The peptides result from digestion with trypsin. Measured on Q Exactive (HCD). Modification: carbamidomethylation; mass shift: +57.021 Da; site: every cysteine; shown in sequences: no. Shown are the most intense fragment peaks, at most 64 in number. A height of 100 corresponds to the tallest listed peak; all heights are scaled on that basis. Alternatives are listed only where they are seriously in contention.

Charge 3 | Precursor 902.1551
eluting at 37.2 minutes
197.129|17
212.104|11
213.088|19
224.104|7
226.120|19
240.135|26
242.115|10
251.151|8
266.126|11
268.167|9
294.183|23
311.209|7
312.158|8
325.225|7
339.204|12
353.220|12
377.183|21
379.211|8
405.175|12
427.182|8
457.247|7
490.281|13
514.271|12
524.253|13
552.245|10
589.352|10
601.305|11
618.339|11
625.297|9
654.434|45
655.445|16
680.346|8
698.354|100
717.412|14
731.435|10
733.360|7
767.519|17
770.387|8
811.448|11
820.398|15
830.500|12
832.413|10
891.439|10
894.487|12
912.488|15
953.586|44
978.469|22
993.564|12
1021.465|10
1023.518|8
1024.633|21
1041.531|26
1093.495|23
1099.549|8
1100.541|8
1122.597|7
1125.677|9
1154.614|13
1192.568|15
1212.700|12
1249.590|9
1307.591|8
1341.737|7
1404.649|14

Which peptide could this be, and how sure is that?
{"VPAALHQLYLDSNKIETIPSGYFK": "99%"}

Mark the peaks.
197.129 b2; 224.104 internal PSG-H2O; 240.135 internal PAA; 242.115 internal PSG; 268.167 b3; 294.183 y2; 311.209 a4; 339.204 b4; 353.220 internal PAAL; 379.211 internal LHQ; 457.247 y3; 490.281 internal PAALH; 514.271 y4; 552.245 internal PSGYF; 589.352 b6; 601.305 y5; 618.339 internal PAALHQ; 680.346 y6-H2O; 698.354 y6; 717.412 b7; 811.448 y7; 830.500 b8; 894.487 y8-H2O; 912.488 y8; 993.564 b9; 1023.518 y9-H2O; 1041.531 y9; 1154.614 y10
Another precursor seems to contribute: YSFPDVDSASGEAFGPR (2+, m/z 901.41): 820.398 y8; 891.439 y9; 978.469 y10; 1093.495 y11; 1192.568 y12; 1307.591 y13; 1404.649 y14